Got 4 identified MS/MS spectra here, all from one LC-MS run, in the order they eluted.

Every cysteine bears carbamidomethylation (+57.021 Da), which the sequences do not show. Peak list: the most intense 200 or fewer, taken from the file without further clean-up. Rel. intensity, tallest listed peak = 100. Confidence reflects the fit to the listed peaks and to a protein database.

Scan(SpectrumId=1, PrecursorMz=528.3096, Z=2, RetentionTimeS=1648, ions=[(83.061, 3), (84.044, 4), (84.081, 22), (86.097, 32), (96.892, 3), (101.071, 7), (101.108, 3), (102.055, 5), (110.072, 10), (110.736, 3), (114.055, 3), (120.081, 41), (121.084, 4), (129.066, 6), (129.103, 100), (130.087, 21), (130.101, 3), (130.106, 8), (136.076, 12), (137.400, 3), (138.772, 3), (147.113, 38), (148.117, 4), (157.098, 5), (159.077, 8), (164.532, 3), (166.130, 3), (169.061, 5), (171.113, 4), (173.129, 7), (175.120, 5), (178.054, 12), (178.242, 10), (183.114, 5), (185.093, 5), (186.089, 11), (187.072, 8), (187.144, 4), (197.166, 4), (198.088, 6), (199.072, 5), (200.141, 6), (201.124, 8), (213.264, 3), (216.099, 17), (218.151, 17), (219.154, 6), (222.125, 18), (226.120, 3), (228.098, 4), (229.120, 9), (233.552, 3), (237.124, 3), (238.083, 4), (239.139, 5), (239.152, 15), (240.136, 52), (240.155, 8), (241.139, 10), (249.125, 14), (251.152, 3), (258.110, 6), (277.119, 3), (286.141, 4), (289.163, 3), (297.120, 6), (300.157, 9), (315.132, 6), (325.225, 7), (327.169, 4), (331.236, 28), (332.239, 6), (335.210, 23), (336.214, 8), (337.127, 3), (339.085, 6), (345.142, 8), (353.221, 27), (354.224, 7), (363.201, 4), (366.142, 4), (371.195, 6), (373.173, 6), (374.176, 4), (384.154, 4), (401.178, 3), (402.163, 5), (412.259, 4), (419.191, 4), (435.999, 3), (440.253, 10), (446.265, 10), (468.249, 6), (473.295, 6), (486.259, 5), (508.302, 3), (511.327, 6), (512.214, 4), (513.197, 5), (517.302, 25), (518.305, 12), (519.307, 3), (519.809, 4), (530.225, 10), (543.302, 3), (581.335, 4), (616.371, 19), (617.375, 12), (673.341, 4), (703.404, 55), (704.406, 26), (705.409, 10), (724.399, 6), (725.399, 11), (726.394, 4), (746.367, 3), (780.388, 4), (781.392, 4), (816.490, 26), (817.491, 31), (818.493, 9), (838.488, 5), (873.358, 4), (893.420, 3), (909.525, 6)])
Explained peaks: a1 at 84.044; imm K-NH3 at 84.081; imm L/I at 86.097; imm Q at 101.071; imm K at 101.108; y1-H2O at 129.103; y1-NH3 at 130.087; y1-H2O isotope at 130.106; y1 at 147.113; y1 isotope at 148.117; y2-H2O at 200.141; y2-NH3 at 201.124; y2 at 218.151; y2 isotope at 219.154; b2-H2O at 222.125; b2 at 240.136; b2 isotope at 241.139; VAD internal at 286.141; ADL internal at 300.157; a3 at 325.225; y3 at 331.236; y3 isotope at 332.239; b3-H2O at 335.210; b3-H2O isotope at 336.214; b3 at 353.221; b3 isotope at 354.224; b7++ at 363.201; ADLA internal at 371.195; SVAD internal at 373.173; a4 at 412.259; b4 at 440.253; y4 at 446.265; y5 at 517.302; y5 isotope at 518.305; y5 2nd isotope at 519.307; y6 at 616.371; y6 isotope at 617.375; y7 at 703.404; y7 isotope at 704.406; y7 2nd isotope at 705.409; y8 at 816.490
Peptide: [Gln->pyro-Glu]-QKLSVADLAK
ID confidence: 0.99
Formula: C47H82N12O15
Theoretical neutral mass: 1054.6023 Da
Explained intensity: 57%
Cleavages seen: 8 of 9
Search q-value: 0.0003

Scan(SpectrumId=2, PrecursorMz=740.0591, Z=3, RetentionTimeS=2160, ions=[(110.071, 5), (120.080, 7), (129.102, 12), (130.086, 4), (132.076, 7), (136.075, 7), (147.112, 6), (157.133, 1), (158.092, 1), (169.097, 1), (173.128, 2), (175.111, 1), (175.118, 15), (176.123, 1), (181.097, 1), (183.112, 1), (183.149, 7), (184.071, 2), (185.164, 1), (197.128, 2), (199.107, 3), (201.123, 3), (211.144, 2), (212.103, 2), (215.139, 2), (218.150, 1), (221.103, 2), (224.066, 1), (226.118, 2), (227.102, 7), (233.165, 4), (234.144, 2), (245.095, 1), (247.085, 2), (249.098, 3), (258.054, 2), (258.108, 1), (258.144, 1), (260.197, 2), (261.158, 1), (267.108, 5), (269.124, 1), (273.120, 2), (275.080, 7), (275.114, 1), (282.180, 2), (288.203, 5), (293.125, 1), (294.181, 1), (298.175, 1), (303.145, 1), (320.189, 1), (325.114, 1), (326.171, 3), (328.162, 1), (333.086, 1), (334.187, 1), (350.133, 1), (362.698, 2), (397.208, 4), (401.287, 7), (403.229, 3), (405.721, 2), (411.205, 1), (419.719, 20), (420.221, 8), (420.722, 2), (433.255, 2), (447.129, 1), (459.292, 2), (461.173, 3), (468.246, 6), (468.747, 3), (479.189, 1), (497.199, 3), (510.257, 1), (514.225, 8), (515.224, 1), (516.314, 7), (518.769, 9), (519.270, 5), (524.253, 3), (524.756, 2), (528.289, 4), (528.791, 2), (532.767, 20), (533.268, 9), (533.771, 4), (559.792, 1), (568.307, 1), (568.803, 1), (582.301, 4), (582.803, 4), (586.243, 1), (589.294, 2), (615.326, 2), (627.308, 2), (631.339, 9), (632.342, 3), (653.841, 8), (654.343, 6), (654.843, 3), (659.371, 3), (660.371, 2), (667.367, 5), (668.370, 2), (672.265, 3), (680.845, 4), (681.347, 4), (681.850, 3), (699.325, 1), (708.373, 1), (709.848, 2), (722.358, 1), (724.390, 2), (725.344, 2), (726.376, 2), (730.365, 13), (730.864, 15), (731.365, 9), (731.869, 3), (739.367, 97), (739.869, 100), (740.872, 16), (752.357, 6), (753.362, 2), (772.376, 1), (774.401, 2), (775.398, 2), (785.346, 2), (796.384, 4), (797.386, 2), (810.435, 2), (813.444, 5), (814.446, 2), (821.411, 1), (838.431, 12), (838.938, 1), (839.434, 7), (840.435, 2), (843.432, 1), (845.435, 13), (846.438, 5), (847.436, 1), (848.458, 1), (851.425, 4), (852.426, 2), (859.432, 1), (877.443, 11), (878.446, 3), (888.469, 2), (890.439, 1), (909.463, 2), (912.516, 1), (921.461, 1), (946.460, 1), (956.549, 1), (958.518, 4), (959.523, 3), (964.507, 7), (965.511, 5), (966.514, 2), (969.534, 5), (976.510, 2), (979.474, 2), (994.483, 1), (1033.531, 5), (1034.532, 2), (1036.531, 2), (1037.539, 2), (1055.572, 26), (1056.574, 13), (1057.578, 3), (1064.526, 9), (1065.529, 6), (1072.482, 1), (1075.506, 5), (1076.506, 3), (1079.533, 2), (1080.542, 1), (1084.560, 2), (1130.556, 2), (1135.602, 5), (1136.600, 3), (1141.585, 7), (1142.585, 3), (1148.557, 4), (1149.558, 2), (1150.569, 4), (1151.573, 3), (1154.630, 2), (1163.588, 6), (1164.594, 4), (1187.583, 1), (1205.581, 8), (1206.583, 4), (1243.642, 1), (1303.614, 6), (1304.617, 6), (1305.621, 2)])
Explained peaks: imm H at 110.071; y1-H2O at 129.102; y1-NH3 at 130.086; imm Y at 136.075; y1 at 147.112; ADA internal at 258.108; y2 at 260.197; GNP internal at 269.124; PIA internal at 282.180; b2-NH3 at 303.145; PEV internal at 326.171; b5++ at 334.187; b6++ at 362.698; PIAD internal at 397.208; b7-NH3++ at 411.205; b7++ at 419.719; b7++ isotope at 420.221; b7++ 2nd isotope at 420.722; b3 at 433.255; y4 at 459.292; b8++ at 468.246; b8++ isotope at 468.747; b9-NH3++ at 524.253; b9-NH3++ isotope at 524.756; y10++ at 528.289; y10++ isotope at 528.791; b9++ at 532.767; b9++ isotope at 533.268; b9++ 2nd isotope at 533.771; b10++ at 582.301; b10++ isotope at 582.803; y6 at 659.371; y6 isotope at 660.371; b5 at 667.367; b5 isotope at 668.370; b6 at 724.390; y7 at 774.401; y7 isotope at 775.398; a7 at 810.435; b7-NH3 at 821.411; b7 at 838.431; b7 isotope at 839.434; b7 2nd isotope at 840.435; y8 at 845.435; y8 isotope at 846.438; y8 2nd isotope at 847.436; y9 at 958.518; y9 isotope at 959.523; b19++ at 1036.531; y10 at 1055.572; y10 isotope at 1056.574; y10 2nd isotope at 1057.578; b9 at 1064.526; b9 isotope at 1065.529; a10 at 1135.602; a10 isotope at 1136.600; y11 at 1154.630; b10 at 1163.588; b10 isotope at 1164.594
Peptide: YRLPHGNPEVPIADAEQAIK
ID confidence: 0.99
Formula: C99H156N28O30
Theoretical neutral mass: 2217.1542 Da
Explained intensity: 31%
Cleavages seen: 14 of 19
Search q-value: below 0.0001

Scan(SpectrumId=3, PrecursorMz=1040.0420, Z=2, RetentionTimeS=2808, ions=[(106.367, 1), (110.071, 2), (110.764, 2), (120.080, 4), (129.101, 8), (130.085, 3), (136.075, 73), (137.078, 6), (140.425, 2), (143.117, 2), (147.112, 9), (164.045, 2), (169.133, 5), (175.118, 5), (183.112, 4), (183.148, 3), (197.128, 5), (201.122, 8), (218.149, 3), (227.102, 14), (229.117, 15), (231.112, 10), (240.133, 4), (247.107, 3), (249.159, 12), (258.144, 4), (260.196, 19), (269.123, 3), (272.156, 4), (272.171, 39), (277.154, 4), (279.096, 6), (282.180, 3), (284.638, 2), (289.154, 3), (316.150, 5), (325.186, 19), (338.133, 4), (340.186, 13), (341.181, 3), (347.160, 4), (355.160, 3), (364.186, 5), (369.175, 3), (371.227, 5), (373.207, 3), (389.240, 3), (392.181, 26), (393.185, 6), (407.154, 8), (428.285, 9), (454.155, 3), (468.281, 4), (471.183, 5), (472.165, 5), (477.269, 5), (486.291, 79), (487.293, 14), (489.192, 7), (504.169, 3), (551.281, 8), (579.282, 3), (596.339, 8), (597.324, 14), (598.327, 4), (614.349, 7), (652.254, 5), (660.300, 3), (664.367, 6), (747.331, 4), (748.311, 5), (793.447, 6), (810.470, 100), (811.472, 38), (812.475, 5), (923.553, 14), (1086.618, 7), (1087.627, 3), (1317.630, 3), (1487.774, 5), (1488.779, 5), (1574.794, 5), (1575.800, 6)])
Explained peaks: y1-H2O at 129.101; y1-NH3 at 130.085; imm Y at 136.075; imm Y isotope at 137.078; y1 at 147.112; PV-CO internal at 169.133; PV internal at 197.128; a2 at 201.122; PE internal at 227.102; b2 at 229.117; ISG-H2O internal at 240.133; YI-CO internal at 249.159; ISG internal at 258.144; y2 at 260.196; YI internal at 277.154; DY internal at 279.096; PVQ internal at 325.186; PEL internal at 340.186; QPE internal at 355.160; a3 at 364.186; y3-H2O at 371.227; y3 at 389.240; b3 at 392.181; b3 isotope at 393.185; NEY internal at 407.154; y4-H2O at 468.281; y4 at 486.291; y4 isotope at 487.293; PVQPE internal at 551.281; y5-H2O at 596.339; y5-NH3 at 597.324; y5-NH3 isotope at 598.327; y5 at 614.349; PVQPEL internal at 664.367; y7-NH3 at 793.447; y7 at 810.470; y7 isotope at 811.472; y7 2nd isotope at 812.475; y8 at 923.553; y9 at 1086.618; y9 isotope at 1087.627; y13 at 1487.774; y13 isotope at 1488.779; y14 at 1574.794; y14 isotope at 1575.800
Peptide: LDYISGTNEYIPVQPELK
ID confidence: 0.90
Formula: C95H147N21O31
Theoretical neutral mass: 2078.0572 Da
Explained intensity: 78%
Cleavages seen: 12 of 17
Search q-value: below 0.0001

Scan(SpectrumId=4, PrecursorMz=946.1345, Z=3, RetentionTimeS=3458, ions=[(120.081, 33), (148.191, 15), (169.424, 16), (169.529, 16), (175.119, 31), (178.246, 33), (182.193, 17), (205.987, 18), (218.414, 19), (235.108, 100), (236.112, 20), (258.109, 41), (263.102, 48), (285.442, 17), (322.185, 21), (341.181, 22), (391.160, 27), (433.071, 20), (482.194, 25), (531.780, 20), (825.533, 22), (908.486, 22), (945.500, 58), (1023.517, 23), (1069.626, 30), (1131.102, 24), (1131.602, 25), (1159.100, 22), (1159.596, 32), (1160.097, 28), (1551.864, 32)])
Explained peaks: imm F at 120.081; y1 at 175.119; a2 at 235.108; a2 isotope at 236.112; QE internal at 258.109; b2 at 263.102; y2 at 322.185; b3 at 391.160; y17++ at 1023.517; y20++ at 1159.100; y20++ isotope at 1159.596; y20++ 2nd isotope at 1160.097; y13-CH4SO at 1551.864
Peptide: DFQEGTLTEAEAQELIDHIVM[Oxidation]KFR
ID confidence: 0.90
Formula: C124H194N32O42S
Theoretical neutral mass: 2835.3749 Da
Explained intensity: 52%
Cleavages seen: 6 of 23
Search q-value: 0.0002

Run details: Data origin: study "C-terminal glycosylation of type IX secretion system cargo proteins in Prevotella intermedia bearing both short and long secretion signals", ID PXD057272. The sample was sourced from Prevotella intermedia ATCC 25611 = DSM 20706. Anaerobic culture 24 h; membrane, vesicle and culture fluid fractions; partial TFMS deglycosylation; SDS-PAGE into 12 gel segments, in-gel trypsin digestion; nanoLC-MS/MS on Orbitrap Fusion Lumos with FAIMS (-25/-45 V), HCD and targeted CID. The sample: strain: ATCC 25611; medium: brain-heart infusion and tryptic soy broth with hemin, vitamin K and cysteine; time: 24 h growth. Enzyme used for proteolysis: trypsin. Measured on Orbitrap Fusion Lumos.